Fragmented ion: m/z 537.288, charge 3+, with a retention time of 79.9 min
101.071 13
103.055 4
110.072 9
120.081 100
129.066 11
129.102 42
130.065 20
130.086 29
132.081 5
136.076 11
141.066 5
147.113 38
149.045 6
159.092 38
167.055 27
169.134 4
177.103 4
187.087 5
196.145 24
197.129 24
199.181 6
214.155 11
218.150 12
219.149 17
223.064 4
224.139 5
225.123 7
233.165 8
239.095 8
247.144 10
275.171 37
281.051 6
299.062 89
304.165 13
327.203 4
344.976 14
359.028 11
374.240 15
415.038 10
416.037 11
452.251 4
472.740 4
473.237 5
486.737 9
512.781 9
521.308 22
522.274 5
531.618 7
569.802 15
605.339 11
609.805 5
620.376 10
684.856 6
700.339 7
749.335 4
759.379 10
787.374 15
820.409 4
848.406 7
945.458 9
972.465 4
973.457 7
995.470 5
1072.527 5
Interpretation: QLGFRDSWVFVGAK [99%]
Chemical formula: C76H112N20O19
Intensity explained: 54%
Bond coverage: 7 of 13
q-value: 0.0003
Measured neutral mass: 1608.842 Da
Order taken from the database: Q1-L2, G3-W8
Peak labels:
101.07  a1
120.08  immonium F
129.07  internal-GA
129.10  y1-H2O
130.09  y1-NH3
147.11  y1
159.09  immonium W
214.16  a2
218.15  y2
219.15  internal-VF-CO
224.14  b2-H2O
225.12  b2-NH3
247.14  internal-VF
275.17  y3
304.17  internal-FVG
374.24  y4
486.74  b8-H2O 2+
521.31  y5
609.81  b10-H2O 2+
620.38  y6
684.86  y12 2+
700.34  b6-NH3
787.37  b7-NH3
972.47  b8-H2O
973.46  b8-NH3
1072.53  b9-NH3

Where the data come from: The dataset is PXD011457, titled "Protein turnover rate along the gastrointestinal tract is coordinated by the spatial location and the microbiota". Sampled organism(s): Mus musculus. Recorded for this sample: fraction: SAX fraction pH 3. Digestion of the proteins employed trypsin. Ion dissociation was performed by HCD.